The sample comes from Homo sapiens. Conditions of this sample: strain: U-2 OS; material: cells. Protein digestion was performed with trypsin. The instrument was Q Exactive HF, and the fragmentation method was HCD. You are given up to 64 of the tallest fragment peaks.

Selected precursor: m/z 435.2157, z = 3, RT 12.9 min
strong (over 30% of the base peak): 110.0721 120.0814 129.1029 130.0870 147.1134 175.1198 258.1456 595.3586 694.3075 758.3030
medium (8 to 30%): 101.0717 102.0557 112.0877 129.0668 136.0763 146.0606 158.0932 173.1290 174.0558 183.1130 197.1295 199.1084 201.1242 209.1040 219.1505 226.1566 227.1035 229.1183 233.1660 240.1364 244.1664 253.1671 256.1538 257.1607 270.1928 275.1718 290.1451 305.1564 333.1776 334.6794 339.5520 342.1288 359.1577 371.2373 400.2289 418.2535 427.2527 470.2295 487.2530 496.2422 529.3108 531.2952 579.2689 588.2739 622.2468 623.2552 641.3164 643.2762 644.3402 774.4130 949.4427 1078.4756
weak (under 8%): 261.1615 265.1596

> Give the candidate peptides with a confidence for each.
KPEDW[Trp->Kynurenin]DERPK
Certainty: 90%

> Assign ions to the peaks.
| m/z | ion |
|---|---|
| 147.1134 | y1 |
| 244.1664 | y2 |
| 529.3108 | y4 |
| 265.1596 | y4++ |
| 644.3402 | y5 |
| 949.4427 | y7 |
| 1078.4756 | y8 |
| 588.2739 | y9++ |
| 226.1566 | b2 |
| 470.2295 | b4 |
| 579.2689 | b9++ |
| 129.1029 | y1-H2O |
| 130.0870 | y1-NH3 |
| 256.1538 | y4-H2O++ |
| 227.1035 | b4-NH3++ |
| 643.2762 | b5-NH3 |
| 758.3030 | b6-NH3 |
| 342.1288 | internal-PED |
| 102.0557 | E immonium |
| 112.0877 | R-NH3 immonium |

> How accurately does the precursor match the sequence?
Expected m/z 435.2141; deviation +3.7 ppm.

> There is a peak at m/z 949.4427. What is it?
m/z 949.4427 is due to y7, that is, the last 7 residues (DWDERPK), charge 1+.

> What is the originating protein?
Calnexin (CANX, P27824), residues 283 to 292.